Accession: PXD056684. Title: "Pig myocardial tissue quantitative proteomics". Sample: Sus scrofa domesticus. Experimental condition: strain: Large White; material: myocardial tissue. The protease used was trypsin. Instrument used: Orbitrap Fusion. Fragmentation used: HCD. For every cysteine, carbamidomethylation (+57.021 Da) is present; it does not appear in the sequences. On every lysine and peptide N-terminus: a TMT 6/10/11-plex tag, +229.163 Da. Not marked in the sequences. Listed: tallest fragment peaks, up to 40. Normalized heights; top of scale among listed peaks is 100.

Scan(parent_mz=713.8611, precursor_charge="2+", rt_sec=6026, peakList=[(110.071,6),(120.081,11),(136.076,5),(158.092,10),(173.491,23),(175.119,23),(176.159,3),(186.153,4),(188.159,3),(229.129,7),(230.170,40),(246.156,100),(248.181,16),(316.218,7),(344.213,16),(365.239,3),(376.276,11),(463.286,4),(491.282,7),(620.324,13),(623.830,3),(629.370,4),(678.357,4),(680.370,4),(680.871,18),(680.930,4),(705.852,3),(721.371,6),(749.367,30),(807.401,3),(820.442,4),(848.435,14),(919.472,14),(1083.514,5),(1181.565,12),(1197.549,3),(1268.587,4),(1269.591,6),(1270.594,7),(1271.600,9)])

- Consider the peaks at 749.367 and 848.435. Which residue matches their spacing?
  The residue mass of valine (V) is 99.068, which matches the gap of 99.068.

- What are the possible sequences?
  - NFEEVAFDAR [0.99]

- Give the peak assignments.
  246.156 -> y2, 230.170 -> whole tag, 749.367 -> b4, 175.119 -> y1, 344.213 -> b1, 919.472 -> b6, 848.435 -> b5, 620.324 -> b3, 1181.565 -> b8, 120.081 -> imm(F), 158.092 -> y1-NH3, 229.129 -> y2-NH3, 316.218 -> a1, 491.282 -> b2, 721.371 -> a4, 1083.514 -> y9, 678.357 -> y6, 463.286 -> a2, 820.442 -> a5, 807.401 -> y7

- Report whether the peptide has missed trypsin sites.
  It has none.

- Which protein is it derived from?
  Protein disulfide-isomerase (P4HB, A0A8D1DZH8), residues 376 to 385; number of other genes with the same peptide: 1.